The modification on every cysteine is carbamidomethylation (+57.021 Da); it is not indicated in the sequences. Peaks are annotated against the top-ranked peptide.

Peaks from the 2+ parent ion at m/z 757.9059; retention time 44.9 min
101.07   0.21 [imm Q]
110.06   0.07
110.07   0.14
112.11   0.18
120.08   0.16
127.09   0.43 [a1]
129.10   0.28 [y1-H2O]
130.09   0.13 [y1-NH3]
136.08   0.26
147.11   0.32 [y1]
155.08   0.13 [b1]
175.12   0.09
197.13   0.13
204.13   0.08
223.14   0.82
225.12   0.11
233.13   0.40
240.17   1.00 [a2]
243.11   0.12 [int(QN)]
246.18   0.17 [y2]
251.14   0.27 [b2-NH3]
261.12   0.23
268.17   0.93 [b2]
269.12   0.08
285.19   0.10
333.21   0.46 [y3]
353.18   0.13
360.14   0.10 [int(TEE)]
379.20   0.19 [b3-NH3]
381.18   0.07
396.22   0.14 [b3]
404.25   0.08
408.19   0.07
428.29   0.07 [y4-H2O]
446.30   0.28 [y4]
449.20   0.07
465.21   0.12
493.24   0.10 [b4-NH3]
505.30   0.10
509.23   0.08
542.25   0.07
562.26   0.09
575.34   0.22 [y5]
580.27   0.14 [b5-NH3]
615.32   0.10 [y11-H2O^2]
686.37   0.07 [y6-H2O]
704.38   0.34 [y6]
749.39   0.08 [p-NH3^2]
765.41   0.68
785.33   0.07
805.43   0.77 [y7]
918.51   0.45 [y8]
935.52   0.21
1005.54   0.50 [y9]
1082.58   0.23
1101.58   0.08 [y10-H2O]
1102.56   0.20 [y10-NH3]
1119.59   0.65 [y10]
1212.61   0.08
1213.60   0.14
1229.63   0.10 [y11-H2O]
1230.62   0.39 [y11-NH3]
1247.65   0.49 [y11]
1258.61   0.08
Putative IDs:
1. [+26.0157]-QLQNSLTEELSVK (fair, 75%)
Observed mass: 1513.797 Da

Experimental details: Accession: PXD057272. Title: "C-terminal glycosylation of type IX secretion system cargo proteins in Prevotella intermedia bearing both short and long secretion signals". The material is from Prevotella intermedia ATCC 25611 = DSM 20706. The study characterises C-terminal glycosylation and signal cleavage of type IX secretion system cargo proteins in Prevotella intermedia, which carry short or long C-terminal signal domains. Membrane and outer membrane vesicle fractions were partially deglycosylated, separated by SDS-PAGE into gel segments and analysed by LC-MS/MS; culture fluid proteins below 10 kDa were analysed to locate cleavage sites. Recorded for this sample: strain: ATCC 25611; medium: brain-heart infusion and tryptic soy broth with hemin, vitamin K and cysteine; time: 24 h growth. Digestion of the proteins employed trypsin. Run on Orbitrap Fusion Lumos.